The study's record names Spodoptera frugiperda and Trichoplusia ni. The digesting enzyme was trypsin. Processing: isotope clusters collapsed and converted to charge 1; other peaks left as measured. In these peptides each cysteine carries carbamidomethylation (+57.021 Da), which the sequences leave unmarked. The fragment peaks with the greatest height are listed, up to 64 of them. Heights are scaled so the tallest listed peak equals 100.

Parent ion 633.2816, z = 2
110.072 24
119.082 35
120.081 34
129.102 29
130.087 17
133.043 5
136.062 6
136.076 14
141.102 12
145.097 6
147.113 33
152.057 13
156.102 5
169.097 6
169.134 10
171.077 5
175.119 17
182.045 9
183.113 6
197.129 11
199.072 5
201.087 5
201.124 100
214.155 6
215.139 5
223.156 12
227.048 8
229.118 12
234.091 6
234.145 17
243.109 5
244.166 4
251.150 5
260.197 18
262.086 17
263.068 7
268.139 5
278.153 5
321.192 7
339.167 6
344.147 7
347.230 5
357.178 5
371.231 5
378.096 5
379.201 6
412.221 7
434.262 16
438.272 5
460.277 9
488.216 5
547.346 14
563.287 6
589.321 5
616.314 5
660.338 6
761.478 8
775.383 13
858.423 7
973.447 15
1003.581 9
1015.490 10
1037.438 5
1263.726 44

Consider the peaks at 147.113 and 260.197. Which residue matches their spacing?
A gap of 113.084 fits leucine or isoleucine (L/I), residue mass 113.084.

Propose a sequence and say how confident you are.
DIDM[Oxidation]DAEAEIK [0.99]

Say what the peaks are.
y1-H2O+ 129.102
y1-NH3+ 130.087
y1+ 147.113
a2+ 201.124
b2+ 229.118
y2+ 260.197
b3+ 344.147
y3-H2O+ 371.231
int DM[Oxidation]D 378.096
y4+ 460.277
y5+ 589.321
y7+ 775.383
y8-CH4SO+ 858.423
y9-CH4SO+ 973.447
y9+ 1037.438

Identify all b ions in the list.
b2 and b3.